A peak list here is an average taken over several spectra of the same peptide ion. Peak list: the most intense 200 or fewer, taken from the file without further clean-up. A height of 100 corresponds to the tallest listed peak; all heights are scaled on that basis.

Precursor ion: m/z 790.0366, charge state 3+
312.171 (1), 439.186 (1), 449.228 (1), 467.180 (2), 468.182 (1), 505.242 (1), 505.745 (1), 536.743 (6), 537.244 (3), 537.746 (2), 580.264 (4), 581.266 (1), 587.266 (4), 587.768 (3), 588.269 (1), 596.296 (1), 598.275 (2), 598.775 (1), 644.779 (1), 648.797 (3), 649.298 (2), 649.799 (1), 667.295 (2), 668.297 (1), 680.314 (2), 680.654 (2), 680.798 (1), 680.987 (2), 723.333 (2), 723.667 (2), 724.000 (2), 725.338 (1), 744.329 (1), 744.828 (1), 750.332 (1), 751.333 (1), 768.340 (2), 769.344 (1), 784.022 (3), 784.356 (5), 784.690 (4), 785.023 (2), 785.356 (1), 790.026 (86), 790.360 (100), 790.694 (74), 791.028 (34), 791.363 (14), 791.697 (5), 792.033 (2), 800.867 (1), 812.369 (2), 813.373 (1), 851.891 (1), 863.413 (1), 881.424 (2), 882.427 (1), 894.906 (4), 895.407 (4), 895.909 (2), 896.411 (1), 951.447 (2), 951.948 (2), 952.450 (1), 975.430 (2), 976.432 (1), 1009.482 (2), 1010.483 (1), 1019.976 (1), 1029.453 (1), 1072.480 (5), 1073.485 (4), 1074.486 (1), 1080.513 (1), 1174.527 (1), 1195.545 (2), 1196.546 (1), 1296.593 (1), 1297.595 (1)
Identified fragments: 790.360 p+++ iso1, 790.026 p+++, 790.694 p+++ iso2, 791.028 p+++ iso3, 536.743 y8++, 1072.480 y8+, 784.356 p-H2O+++ iso1, 587.266 y9++, 784.690 p-H2O+++ iso2, 580.264 b5+, 895.407 y15++ iso1, 894.906 y15++, 1073.485 y8+ iso1, 537.244 y8++ iso1, 784.022 p-H2O+++, 648.797 b12++, 587.768 y9++ iso1, 680.314 y17+++, 812.369 y6+, 723.333 y18+++, 723.667 y18+++ iso1, 951.948 y16++ iso1, 785.023 p-H2O+++ iso3, 680.654 y17+++ iso1, 649.298 b12++ iso1, 881.424 b8+, 467.180 b4+, 895.909 y15++ iso2, 951.447 y16++, 1195.545 b11+, 598.275 b11++, 768.340 b7+, 667.295 b6+, 537.746 y8++ iso2, 724.000 y18+++ iso2, 975.430 y7+, 680.987 y17+++ iso2, 1009.482 b9+, 505.242 b9++, 581.266 b5+ iso1, 882.427 b8+ iso1, 596.296 y4+, 312.171 y2+, 598.775 b11++ iso1, 952.450 y16++ iso2, 1196.546 b11+ iso1, 1074.486 y8+ iso2, 725.338 y5+, 588.269 y9++ iso2, 813.373 y6+ iso1, 649.799 b12++ iso2, 863.413 b8-H2O+, 744.329 y12++, 750.332 b7-H2O+, 1296.593 b12+, 976.432 y7+ iso1, 744.828 y12++ iso1, 449.228 y3+, 896.411 y15++ iso3, 505.745 b9++ iso1, 1010.483 b9+ iso1, 644.779 y10++, 1019.976 y17++, 439.186 a4+, 468.182 b4+ iso1, 1297.595 b12+ iso1, 769.344 b7+ iso1, 800.867 y13++, 1080.513 b10+, 668.297 b6+ iso1, 751.333 b7-H2O+ iso1
Peptide: AEEHLSTLQADTPYSEFHHR 99%
Formula: C103H150N30O35
Calculated monoisotopic mass: 2367.0880 Da
Stretches of unproven order: A1-E2, H19-R20

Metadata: The sample derives from Zea mays. Fragmentation technique: CID.